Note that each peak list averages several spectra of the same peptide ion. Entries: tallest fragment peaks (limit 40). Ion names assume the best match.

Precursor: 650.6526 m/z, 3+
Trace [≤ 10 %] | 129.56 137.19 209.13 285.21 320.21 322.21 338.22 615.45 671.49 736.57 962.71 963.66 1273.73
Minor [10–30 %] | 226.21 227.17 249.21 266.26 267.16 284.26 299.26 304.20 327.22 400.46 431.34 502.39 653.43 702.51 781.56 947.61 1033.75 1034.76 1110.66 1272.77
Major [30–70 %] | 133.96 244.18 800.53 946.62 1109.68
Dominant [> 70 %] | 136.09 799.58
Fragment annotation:
284.26 → y2
431.34 → y3
502.39 → y4
615.45 → y5
702.51 → y6
799.58 → y7
400.46 → y7²⁺
946.62 → y8
1109.68 → y9
1272.77 → y10
244.18 → b2
266.26 → y2-H2O
267.16 → y2-NH3
781.56 → y7-H2O
226.21 → b2-H2O
227.17 → b2-NH3
136.09 → immonium Y
800.53 → y7 13C
947.61 → y8 13C
1110.66 → y9 13C
1273.73 → y10 13C
Candidates, best first:
1) DQIGTYYYFPSLAFHK (confident)
PTMs: none | Calculated monoisotopic mass: 1948.9359 Da | Explained intensity: 71% | Stretches of unproven order: D1-Q2, I3-Y6, H15-K16

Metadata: Species of origin: Zea mays. Fragmentation by HCD. MS2 resolution: low (0.5 m/z tolerance).